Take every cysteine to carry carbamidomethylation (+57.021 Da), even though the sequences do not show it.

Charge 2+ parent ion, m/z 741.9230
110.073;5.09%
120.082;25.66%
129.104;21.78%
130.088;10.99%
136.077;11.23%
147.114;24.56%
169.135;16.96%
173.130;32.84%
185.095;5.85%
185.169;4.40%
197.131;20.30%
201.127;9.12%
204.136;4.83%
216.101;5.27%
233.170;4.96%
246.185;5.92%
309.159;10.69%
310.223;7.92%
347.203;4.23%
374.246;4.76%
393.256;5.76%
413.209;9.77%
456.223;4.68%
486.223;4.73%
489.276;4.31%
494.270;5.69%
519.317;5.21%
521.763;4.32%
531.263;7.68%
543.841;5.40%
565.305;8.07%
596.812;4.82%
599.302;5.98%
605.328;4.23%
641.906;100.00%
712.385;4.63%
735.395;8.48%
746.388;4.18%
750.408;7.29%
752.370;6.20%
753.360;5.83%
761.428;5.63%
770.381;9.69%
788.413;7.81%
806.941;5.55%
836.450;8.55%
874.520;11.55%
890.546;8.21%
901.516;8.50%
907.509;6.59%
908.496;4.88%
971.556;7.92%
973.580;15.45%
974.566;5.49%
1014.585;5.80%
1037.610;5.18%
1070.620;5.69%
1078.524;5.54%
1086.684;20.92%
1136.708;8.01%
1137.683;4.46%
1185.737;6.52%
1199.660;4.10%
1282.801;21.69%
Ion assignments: 147.114 y1; 129.104 y1-H2O; 130.088 y1-NH3; 413.209 b4; 565.305 b6-H2O; 971.556 y10; 185.095 b2; 1070.620 y11; 494.270 b5-H2O; 204.136 y2; 374.246 y4; 1199.660 y12
Proposed peptide: SPVEVAQDVLAAVGK
Conf.: 0.90
Alternatives: none in contention
Chemical formula: C65H111N17O22 | Monoisotopic mass: 1481.8090 Da | Precursor error: +15.2 ppm | Intensity explained: 18% | Bond coverage: 7 of 14 | Protein match: Dehydrogenase/reductase SDR family member 7B (DHRS7B, Q6IAN0) | Position in protein: 268-282

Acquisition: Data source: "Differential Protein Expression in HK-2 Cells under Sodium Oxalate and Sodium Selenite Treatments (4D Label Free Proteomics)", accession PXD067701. The sample derives from Homo sapiens. The sample was digested using trypsin. MS instrument: Q Exactive | fragmentation: HCD.